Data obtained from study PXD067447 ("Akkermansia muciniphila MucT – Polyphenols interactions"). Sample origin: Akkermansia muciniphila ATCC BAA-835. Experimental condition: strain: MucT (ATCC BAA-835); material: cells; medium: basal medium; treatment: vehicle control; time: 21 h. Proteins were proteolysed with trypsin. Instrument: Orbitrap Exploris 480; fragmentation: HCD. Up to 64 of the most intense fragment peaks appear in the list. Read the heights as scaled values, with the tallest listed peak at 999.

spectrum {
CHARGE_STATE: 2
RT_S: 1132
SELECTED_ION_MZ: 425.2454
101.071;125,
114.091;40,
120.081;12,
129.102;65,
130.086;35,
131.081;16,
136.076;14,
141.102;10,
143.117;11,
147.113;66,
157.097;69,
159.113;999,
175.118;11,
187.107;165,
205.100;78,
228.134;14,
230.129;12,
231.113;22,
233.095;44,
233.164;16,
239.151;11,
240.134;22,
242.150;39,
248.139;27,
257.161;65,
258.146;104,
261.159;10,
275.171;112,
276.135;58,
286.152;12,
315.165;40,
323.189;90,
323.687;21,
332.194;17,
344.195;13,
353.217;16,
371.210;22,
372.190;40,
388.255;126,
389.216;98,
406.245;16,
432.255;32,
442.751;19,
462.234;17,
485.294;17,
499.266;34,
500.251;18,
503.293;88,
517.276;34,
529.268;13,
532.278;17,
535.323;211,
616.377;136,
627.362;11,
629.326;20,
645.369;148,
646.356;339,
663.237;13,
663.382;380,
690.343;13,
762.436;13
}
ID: SVQFLQK
Confidence: confident, 99%
Other possibilities: -
Measured neutral mass: 848.476 Da; Order not fixed by the main ion series: S1-V2
Fragment matches: 101.071 immonium Q; 120.081 immonium F; 129.102 y1-H2O; 130.086 y1-NH3; 147.113 y1; 159.113 a2; 187.107 b2; 228.134 internal VQ; 233.164 internal FL-CO; 242.150 internal LQ; 248.139 internal QF-CO; 257.161 y2-H2O; 258.146 y2-NH3; 261.159 internal FL; 275.171 y2; 276.135 internal QF; 315.165 b3; 332.194 y5 2+; 388.255 y3; 389.216 internal QFL; 462.234 b4; 517.276 internal QFLQ; 535.323 y4; 646.356 y5-NH3; 663.382 y5